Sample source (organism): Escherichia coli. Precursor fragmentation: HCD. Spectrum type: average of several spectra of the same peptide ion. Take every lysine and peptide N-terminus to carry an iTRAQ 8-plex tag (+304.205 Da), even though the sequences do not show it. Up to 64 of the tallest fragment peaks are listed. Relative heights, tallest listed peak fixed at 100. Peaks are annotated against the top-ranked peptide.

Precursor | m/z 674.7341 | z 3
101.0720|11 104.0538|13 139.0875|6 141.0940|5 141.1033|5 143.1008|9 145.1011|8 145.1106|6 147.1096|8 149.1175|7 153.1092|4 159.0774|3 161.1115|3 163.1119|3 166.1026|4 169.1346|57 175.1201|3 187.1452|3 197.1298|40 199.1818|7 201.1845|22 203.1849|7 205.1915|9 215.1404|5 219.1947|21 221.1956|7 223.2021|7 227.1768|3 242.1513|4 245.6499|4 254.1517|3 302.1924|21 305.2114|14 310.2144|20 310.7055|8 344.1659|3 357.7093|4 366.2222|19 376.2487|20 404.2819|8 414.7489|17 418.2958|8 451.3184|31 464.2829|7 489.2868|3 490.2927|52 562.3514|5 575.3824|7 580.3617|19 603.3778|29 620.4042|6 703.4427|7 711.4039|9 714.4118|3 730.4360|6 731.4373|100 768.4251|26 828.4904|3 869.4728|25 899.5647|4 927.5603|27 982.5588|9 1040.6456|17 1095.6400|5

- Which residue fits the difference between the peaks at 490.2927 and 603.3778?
  The two peaks differ by 113.0851; this matches leucine or isoleucine (L/I), residue mass 113.0841.

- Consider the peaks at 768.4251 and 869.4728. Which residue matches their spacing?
  It works out to 101.0477, which fits threonine (T) (residue mass 101.0477).

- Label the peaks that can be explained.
  731.44: b4
169.13: internal PV-28
490.29: b2
197.13: internal PV
451.32: y1
603.38: b3
927.56: b6
768.43: y4
869.47: y5
310.21: internal PVL
376.25: b1
580.36: y2
1040.65: b7
305.21: intact tag
104.05: imm. M
101.07: imm. Q
711.40: y3
982.56: y6
199.18: internal LI-28
575.38: a3
703.44: a4
215.14: internal IT
562.35: y2-18
1095.64: y7
242.15: internal LQ
899.56: a6
714.41: b4-17
227.18: internal LI
828.49: b5
159.08: internal TG
187.15: internal IT-28

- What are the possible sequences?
  ANLQPVLITGMEK
Est. probability: 99%

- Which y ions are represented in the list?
  y1, y2, y3, y4, y5, y6 and y7.

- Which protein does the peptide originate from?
  Thioredoxin reductase (trxB, P0A9P4), residues 28 to 40.